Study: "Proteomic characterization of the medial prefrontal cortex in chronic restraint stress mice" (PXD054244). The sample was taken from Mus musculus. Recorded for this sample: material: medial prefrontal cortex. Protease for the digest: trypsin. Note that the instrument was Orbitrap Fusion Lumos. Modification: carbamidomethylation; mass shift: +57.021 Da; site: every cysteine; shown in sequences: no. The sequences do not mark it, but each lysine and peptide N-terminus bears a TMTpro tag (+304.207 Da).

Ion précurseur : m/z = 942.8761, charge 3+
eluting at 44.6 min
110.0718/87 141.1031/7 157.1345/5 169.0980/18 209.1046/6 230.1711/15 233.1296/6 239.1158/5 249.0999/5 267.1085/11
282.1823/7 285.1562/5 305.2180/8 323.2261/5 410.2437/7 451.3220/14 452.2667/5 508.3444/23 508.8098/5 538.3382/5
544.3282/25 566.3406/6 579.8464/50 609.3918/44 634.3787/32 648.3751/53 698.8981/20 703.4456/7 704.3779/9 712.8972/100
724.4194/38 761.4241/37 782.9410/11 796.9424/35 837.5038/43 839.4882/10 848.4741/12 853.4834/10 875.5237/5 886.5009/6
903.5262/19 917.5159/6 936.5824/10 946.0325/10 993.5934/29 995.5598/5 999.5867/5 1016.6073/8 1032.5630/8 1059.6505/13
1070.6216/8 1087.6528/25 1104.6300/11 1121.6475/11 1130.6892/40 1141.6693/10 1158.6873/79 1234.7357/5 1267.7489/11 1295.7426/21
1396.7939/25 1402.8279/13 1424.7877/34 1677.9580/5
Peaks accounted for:
712.8972: b10++
110.0718: H immonium
1158.6873: b8
648.3751: b9++
579.8464: b8++
609.3918: y3
837.5038: y5
1130.6892: a8
724.4194: y4
761.4241: b11++
796.9424: b12++
1424.7877: b10
993.5934: y7
1396.7939: a10
544.3282: b7++
1087.6528: b7
508.3444: y2
1295.7426: b9
903.5262: b5
169.0980: int PA
451.3220: y1
1059.6505: a7
1402.8279: y11
1267.7489: a9
1121.6475: y8
1104.6300: y8-NH3
267.1085: int HE
946.0325: b15++
1141.6693: b8-NH3
853.4834: b13++
704.3779: b10-NH3++
305.2180: whole tag
1070.6216: b7-NH3
1016.6073: b6
141.1031: int PA-CO
282.1823: int PAI
410.2437: int PAIQ
703.4456: b3
209.1046: int AH
886.5009: b5-NH3
917.5159: b14++
508.8098: b6++
249.0999: int HE-H2O
285.1562: int QGV
239.1158: int HE-CO
999.5867: b6-NH3
1234.7357: y9
995.5598: b16++
452.2667: b5++
Peptide matches:
* RLEAELAAHEPAIQGVLDTGK (confident)
Modified residues: only the fixed ones
Calculated mass: 2825.5896 Da
Precursor mass error: +6.0 ppm
Backbone bonds with an ion: 17 of 20
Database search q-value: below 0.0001
Organism: Mus musculus
Order not fixed by the main ion series: R1-E3, A4-E5